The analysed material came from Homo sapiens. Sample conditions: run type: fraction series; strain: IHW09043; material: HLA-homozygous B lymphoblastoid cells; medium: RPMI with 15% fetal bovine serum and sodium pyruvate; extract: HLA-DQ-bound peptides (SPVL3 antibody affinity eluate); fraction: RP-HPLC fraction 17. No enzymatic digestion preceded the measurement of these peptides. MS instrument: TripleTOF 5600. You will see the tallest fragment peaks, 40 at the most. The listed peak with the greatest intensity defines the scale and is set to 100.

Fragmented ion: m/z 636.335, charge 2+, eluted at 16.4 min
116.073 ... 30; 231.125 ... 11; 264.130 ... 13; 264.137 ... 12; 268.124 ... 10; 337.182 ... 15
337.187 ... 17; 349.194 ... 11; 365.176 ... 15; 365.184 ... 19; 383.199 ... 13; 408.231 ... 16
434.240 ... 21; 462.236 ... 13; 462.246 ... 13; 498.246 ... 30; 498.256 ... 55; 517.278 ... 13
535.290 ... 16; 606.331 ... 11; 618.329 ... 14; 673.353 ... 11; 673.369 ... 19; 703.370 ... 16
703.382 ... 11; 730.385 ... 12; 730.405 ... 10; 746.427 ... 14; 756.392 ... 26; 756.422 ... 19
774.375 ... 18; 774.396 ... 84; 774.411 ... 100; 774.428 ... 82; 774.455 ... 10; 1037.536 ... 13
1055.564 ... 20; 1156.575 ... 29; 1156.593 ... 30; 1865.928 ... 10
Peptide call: TPPAPAPAAPPSTP (highly likely, 90%)
Chemical formula: C58H90N14O18; Calculated monoisotopic mass: 1270.6558 Da; Bond coverage: 5 of 13; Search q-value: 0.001; Source protein: Reticulon-4 (RTN4, Q9NQC3); Protein's organism: Homo sapiens; Neutral mass: 1270.655 Da; Residues the ladder does not order: T1-A6, P7-A8, P10-S12
Ions assigned: 116.073 y1, 337.187 internal PAPA, 349.194 b4-H2O, 383.199 y4-H2O, 408.231 internal PAPAA, 434.240 internal PPAPA, 498.256 y5, 517.278 b6-H2O, 535.290 b6, 703.382 b8, 746.427 a9, 756.392 b9-H2O, 774.411 b9, 1037.536 b12-H2O, 1055.564 b12, 1156.593 b13